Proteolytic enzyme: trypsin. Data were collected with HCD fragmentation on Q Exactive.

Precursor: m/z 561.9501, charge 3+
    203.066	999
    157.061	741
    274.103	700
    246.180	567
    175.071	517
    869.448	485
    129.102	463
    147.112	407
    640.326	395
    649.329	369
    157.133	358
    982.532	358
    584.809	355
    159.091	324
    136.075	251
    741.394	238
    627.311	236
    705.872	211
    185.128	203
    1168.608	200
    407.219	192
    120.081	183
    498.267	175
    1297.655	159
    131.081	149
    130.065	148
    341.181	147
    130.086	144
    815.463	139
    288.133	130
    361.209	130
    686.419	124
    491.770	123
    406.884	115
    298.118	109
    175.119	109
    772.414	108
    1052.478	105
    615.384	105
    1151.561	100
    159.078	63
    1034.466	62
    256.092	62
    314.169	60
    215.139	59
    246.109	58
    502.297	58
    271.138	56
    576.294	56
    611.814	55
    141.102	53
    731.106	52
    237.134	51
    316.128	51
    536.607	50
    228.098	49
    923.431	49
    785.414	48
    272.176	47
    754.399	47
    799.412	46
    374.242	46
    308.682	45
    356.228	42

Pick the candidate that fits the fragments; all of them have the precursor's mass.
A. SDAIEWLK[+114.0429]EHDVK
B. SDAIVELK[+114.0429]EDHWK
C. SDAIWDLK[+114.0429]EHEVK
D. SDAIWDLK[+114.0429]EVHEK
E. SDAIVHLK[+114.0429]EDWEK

Answer: A
Compare the matched b and y ions: 16 for A, 7 for B, 8 for C, 7 for D and 8 for E.

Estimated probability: 0.99
Assigned peaks: 129.10 (y1-H2O) | 130.09 (y1-NH3) | 147.11 (y1) | 157.13 (int AI-CO) | 159.09 (imm(W)) | 175.07 (a2) | 185.13 (int AI) | 203.07 (b2) | 246.11 (a3) | 246.18 (y2) | 256.09 (b3-H2O) | 274.10 (b3) | 288.13 (int EW-CO) | 298.12 (int EW-H2O) | 314.17 (int AIE) | 316.13 (int EW) | 356.23 (int LK[+114.0429]) | 361.21 (y3) | 491.77 (y7 2+) | 498.27 (y4) | 576.29 (y8-NH3 2+) | 584.81 (y8 2+) | 627.31 (y5) | 640.33 (y9-H2O 2+) | 649.33 (y9 2+) | 705.87 (y10 2+) | 741.39 (y11 2+) | 869.45 (y6) | 982.53 (y7) | 1168.61 (y8) | 1297.66 (y9)